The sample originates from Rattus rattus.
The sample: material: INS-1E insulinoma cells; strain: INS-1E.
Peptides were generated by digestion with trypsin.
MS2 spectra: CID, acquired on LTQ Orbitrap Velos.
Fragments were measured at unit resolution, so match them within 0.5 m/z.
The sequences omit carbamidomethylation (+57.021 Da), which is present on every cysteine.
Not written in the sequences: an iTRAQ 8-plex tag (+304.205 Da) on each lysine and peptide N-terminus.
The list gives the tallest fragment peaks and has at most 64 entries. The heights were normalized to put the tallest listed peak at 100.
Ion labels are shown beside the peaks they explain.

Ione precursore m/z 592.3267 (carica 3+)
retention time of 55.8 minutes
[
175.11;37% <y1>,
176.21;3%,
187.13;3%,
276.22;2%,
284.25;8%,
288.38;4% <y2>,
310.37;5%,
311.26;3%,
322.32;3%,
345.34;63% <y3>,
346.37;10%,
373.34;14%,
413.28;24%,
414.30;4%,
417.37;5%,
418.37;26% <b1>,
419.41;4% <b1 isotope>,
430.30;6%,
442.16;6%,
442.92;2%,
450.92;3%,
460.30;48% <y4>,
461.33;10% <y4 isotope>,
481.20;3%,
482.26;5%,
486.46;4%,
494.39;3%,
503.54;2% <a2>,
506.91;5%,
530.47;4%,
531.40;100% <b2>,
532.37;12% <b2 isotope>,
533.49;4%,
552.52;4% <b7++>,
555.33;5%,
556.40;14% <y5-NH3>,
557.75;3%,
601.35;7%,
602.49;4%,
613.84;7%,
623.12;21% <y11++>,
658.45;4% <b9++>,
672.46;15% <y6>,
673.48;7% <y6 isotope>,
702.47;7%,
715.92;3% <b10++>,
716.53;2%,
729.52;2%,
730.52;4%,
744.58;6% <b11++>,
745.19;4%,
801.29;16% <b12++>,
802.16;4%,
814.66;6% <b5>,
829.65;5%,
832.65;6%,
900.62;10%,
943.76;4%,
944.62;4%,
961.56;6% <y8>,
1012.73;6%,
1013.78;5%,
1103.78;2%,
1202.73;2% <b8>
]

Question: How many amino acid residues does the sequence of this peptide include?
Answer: It contains 13 residues.

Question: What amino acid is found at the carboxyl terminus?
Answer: Arginine, i.e. R.

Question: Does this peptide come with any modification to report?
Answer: Negative.

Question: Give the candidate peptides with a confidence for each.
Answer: LLPGEECVLDGLR - very strong, 99%

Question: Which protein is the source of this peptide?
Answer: SET binding factor 1 (Sbf1, M0RAP5, Rattus norvegicus), residues 889 to 901 (shared; other genes: 1).

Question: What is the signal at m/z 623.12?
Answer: The signal at m/z 623.12 corresponds to y11++, namely the last 11 residues (PGEECVLDGLR), charge 2+.

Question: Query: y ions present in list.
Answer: y1, y2, y3, y4, y6, y8 and y11.

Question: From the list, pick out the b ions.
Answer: b1, b2, b5, b7, b8, b9, b10, b11 and b12.